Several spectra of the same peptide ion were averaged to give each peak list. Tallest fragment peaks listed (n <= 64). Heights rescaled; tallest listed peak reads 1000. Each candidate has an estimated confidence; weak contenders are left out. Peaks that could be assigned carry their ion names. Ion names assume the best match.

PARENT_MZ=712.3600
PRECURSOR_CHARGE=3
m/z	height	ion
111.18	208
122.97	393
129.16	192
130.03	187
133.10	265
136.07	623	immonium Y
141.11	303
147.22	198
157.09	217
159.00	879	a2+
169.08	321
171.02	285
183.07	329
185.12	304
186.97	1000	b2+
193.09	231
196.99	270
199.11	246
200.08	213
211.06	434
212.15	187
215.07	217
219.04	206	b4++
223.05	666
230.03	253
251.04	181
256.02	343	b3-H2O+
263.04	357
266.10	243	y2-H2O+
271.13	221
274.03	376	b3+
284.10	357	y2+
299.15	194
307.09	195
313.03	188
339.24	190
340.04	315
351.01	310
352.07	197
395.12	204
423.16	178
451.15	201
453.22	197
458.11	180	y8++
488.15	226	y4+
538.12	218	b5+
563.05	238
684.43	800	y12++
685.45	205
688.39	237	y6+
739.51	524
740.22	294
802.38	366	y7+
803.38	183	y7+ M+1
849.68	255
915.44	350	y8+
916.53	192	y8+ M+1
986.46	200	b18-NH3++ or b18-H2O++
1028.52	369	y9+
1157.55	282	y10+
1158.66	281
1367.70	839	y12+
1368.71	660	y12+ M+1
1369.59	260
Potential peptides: {"DASYTTQ(deam)PLELLNSLGFHK": "near certain, 98%"}
Modified residues: deamidation on Q7
Molecular formula: C96H147N23O32
Theoretical neutral mass: 2134.0583 Da
Cleavages seen: 12 of 18
Order not shown by the fragments: D1-A2, T6-Q7, P8-L9, S14-L15, G16-F17, H18-K19

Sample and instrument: The sample comes from Zea mays. Which fragmentation method? HCD. MS2 resolution: low (0.5 m/z tolerance).